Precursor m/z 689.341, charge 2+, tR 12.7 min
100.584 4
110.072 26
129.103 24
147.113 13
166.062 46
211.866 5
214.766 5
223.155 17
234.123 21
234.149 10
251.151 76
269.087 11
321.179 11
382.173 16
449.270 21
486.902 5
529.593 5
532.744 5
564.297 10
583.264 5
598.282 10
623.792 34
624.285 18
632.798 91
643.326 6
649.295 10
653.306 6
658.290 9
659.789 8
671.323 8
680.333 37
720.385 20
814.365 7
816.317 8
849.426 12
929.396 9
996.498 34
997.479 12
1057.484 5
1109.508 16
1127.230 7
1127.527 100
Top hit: not identified
Precursor neutral mass: 1376.667 Da

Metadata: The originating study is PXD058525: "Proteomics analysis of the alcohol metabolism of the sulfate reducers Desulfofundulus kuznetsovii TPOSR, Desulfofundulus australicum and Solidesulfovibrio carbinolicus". Conditions of this sample: material: cells; genotype: wild type; treatment: electron donor: methanol; dose: 20 mM; medium: sulfate basal medium with cobalt and vitamin B12; time: mid-exponential phase. Digestion protease: trypsin. Data were collected with HCD fragmentation on Orbitrap Exploris 480.